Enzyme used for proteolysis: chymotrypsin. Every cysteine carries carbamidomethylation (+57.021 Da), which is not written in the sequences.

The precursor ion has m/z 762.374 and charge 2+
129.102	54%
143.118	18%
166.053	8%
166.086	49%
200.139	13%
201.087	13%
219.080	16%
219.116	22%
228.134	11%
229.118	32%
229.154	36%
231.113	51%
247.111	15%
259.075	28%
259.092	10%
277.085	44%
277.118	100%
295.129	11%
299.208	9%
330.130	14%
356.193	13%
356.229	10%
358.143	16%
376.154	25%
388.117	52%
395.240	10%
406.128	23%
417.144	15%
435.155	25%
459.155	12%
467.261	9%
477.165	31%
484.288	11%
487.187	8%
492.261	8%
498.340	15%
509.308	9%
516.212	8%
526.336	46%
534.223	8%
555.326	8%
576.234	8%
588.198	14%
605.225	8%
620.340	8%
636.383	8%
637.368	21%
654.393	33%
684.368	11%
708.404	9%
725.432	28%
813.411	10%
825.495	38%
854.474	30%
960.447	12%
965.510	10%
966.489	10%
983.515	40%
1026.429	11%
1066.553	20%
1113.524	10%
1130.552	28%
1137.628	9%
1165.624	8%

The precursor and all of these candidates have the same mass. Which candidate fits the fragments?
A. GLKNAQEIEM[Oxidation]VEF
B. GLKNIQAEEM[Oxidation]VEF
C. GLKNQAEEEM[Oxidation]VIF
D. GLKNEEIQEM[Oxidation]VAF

B
The matched b and y ions number 8 for A, 10 for B, 2 for C and 2 for D.

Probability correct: 99%
Peak annotations: a2 143.12 | y1 166.09 | y2-H2O 277.12 | y2 295.13 | b3 299.21 | internal-AEE 330.13 | internal-NIQ 356.19 | internal-LKN 356.23 | internal-EM[Oxidation]V-H2O 358.14 | internal-EM[Oxidation]V 376.15 | internal-EEM[Oxidation]-H2O 388.12 | b4-H2O 395.24 | internal-EEM[Oxidation] 406.13 | internal-AEEM[Oxidation] 477.17 | internal-KNIQ 484.29 | b9 2+ 492.26 | a5 498.34 | b5-NH3 509.31 | b5 526.34 | b6-H2O 636.38 | b6-NH3 637.37 | b6 654.39 | b7-NH3 708.40 | b7 725.43 | b8 854.47 | b9-H2O 965.51 | b9-NH3 966.49 | b9 983.52 | b10-CH4SO 1066.55 | b10-NH3 1113.52 | b10 1130.55 | b11-CH4SO 1165.62